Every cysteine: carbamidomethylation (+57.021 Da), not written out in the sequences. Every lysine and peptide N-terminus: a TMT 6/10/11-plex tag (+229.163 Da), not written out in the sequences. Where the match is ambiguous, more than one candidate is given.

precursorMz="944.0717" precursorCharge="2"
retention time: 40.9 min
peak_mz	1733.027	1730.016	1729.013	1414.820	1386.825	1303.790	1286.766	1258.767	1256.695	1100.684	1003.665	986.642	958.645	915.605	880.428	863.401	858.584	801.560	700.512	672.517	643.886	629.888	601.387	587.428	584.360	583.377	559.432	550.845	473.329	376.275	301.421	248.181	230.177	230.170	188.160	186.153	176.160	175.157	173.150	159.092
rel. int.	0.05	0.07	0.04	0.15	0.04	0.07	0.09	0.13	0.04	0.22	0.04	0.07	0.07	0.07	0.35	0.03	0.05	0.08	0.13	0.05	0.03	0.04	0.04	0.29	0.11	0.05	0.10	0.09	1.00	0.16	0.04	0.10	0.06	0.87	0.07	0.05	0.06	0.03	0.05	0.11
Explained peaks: W immonium = 159.092; whole tag = 230.170; y(1) = 376.275; y(2) = 473.329; b(7)^2 = 550.845; a(1) = 559.432; y(3)-H2O = 583.377; y(3)-NH3 = 584.360; b(1) = 587.428; y(3) = 601.387; b(8)^2 = 643.886; a(2) = 672.517; b(2) = 700.512; b(3) = 801.560; b(4) = 858.584; b(5) = 915.605; a(6) = 958.645; b(6) = 986.642; b(7) = 1100.684; a(8) = 1258.767; b(8) = 1286.766; a(9) = 1386.825; b(9) = 1414.820
Leading candidate: KLTGGANWQPK [0.90]
Modifications: only the fixed ones
Molecular formula: C78[13C]12H146N19[15N]3O21
Calculated mass: 1886.1347 Da
Share of listed intensity explained: 77%
Backbone bonds with an ion: 10 of 10
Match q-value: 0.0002
From protein: Clathrin coat assembly protein AP180 (Snap91, Q61548)
Taxon: Mus musculus
Order not fixed by the main ion series: none

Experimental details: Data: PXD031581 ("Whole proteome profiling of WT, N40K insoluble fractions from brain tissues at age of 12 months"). organism=Mus musculus. Recorded for this sample: run type: fraction series; material: hippocampus; time: 12 months of age; extract: RIPA-insoluble fraction (8 M urea, 2% SDS); tmt mix: wild type and N40K transgenic; fraction: 36. Digestion enzyme: trypsin. Instrument: Q Exactive HF; fragmentation: HCD.